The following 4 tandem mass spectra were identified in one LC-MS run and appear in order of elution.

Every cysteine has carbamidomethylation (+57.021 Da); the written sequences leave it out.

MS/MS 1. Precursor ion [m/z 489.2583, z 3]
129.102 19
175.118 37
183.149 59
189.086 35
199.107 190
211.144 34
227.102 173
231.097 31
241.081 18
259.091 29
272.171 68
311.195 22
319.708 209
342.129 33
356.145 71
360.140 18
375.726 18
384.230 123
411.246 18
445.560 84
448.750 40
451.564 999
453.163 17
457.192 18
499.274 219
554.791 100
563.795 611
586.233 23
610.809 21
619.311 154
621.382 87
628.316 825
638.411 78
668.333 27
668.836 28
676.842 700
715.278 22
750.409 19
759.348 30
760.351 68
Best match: IPEETEEPIRPR (99%)
Precursor error: -2.9 ppm | Share of listed intensity explained: 94% | Source protein: Anthrax toxin receptor 2 (ANTXR2, P58335) | Protein positions: 418-429
Fragment ions: y1 = 175.118; a2 = 183.149; internal-PE-CO = 199.107; b2 = 211.144; internal-PE = 227.102; internal-ET = 231.097; internal-EE-H2O = 241.081; internal-EE = 259.091; y2 = 272.171; y5-NH3^2 = 311.195; y5^2 = 319.708; internal-EET-H2O = 342.129; internal-PEE = 356.145; internal-EET = 360.140; y6^2 = 384.230; y3-NH3 = 411.246; y7^2 = 448.750; y11^3 = 451.564; internal-PEET = 457.192; y8^2 = 499.274; y9-H2O^2 = 554.791; y9^2 = 563.795; internal-PEETE = 586.233; y10-H2O^2 = 619.311; y5-NH3 = 621.382; y10^2 = 628.316; y5 = 638.411; y11-NH3^2 = 668.333; y11-NH3^2 13C = 668.836; y11^2 = 676.842; internal-PEETEE = 715.278

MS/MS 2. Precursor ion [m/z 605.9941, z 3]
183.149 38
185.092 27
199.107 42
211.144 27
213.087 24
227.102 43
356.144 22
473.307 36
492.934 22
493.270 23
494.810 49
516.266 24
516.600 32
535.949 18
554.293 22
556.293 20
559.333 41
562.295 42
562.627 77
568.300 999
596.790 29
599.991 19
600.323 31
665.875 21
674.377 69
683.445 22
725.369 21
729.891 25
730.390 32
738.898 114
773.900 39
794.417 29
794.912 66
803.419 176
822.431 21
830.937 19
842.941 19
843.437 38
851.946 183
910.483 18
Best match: IPEETEEPIRPRPPR (90%)
Precursor error: -1.9 ppm | Share of listed intensity explained: 78% | Source protein: Anthrax toxin receptor 2 (ANTXR2, P58335) | Protein positions: 418-432
Fragment ions: a2 = 183.149; b2 = 211.144; internal-PEE = 356.144; y12^3 = 492.934; y12^3 13C = 493.270; y8^2 = 494.810; y13^3 = 535.949; y9^2 = 559.333; y14^3 = 568.300; parent-H2O^3 = 599.991; parent-NH3^3 = 600.323; y11^2 = 674.377; y12-H2O^2 = 729.891; y12-NH3^2 = 730.390; y12^2 = 738.898; y13-H2O^2 = 794.417; y13-NH3^2 = 794.912; y13^2 = 803.419; y14-H2O^2 = 842.941; y14-NH3^2 = 843.437; y14^2 = 851.946

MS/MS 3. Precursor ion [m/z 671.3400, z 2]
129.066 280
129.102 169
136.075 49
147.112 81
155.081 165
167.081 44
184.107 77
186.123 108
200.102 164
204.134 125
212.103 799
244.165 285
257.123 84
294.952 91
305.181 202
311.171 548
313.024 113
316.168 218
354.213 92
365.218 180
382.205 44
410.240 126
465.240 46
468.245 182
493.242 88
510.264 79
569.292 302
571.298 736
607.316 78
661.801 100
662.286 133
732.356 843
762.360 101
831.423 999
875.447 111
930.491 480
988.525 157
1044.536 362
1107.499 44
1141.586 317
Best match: GAAPNVVYTYTGK with an M+1 precursor (90%)
Share of listed intensity explained: 78% | Source protein: Cleavage and polyadenylation specificity factor subunit 6 (CPSF6, Q16630) | Protein positions: 67-79
Fragment ions: b2 = 129.066; y1-H2O = 129.102; imm. Y = 136.075; y1 = 147.112; internal-PN-CO = 184.107; y2-H2O = 186.123; b3 = 200.102; y2 = 204.134; internal-PN = 212.103; y3 = 305.181; internal-PNV = 311.171; internal-APNV = 382.205; internal-PNVV = 410.240; y4 = 468.245; b6-NH3 = 493.242; b6 = 510.264; y5 = 569.292; y10^2 = 571.298; y6 = 732.356; y7 = 831.423; y8 = 930.491; y9 = 1044.536; y10 = 1141.586

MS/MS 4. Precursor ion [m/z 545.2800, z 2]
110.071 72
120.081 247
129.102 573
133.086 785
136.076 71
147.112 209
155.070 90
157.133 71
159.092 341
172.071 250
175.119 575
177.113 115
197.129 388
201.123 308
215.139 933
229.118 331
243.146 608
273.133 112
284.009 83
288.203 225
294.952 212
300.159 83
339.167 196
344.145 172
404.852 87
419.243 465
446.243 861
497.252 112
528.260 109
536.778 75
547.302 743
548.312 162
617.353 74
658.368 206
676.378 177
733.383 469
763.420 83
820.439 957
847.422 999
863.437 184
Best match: EINWQMIR (99%)
Precursor error: +1.6 ppm | Share of listed intensity explained: 39% | Source protein: Bridge-like lipid transfer protein family member 3B (BLTP3B, A0JNW5) | Protein positions: 182-189
Fragment ions: imm. W = 159.092; y1 = 175.119; a2 = 215.139; y2 = 288.203; b3-H2O = 339.167; y3 = 419.243; y4 = 547.302; y5 = 733.383; y6 = 847.422

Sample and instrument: organism=Homo sapiens. Peptides were generated by digestion with trypsin. Note that fragmentation was by HCD.